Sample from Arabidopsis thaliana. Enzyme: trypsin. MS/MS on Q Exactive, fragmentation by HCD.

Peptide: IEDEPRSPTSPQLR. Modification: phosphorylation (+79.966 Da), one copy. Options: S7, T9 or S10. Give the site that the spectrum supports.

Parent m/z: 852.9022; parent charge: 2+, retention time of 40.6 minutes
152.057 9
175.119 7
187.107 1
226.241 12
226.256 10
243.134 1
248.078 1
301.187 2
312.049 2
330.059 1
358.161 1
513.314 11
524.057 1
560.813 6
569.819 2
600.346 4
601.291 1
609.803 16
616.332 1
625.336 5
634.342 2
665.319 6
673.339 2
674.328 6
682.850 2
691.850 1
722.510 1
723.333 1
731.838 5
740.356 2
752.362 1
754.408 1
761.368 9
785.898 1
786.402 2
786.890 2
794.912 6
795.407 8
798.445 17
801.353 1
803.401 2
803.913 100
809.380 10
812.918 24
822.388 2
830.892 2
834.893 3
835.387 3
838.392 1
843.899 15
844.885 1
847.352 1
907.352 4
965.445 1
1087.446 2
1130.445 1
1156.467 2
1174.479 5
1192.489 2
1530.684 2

The assignment to S7 agrees with y7 at 798.445 and b7 at 907.352, while the assignment to T9 does not. Compatible with y5 at 600.346, y7 at 798.445 and b7 at 907.352: S7. Not compatible: S10. site: S7 | peptide: IEDEPRS(ph)PTSPQLR.

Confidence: 99%
Peak annotations: 175.119 is y1, 513.314 is y4, 600.346 is y5, 798.445 is y7, 965.445 is y8, 609.803 is y10(2+), 674.328 is y11(2+), 731.838 is y12(2+), 243.134 is b2, 358.161 is b3, 740.356 is b6, 907.352 is b7, 1192.489 is b10, 1530.684 is b13, 560.813 is y10-98(2+), 601.291 is y10-17(2+), 625.336 is y11-98(2+), 665.319 is y11-18(2+), 682.850 is y12-98(2+), 723.333 is b6-17, 809.380 is b7-98, 1087.446 is b9-18, 1174.479 is b10-18, 803.913 is parent-98(2+), 843.899 is parent-18(2+)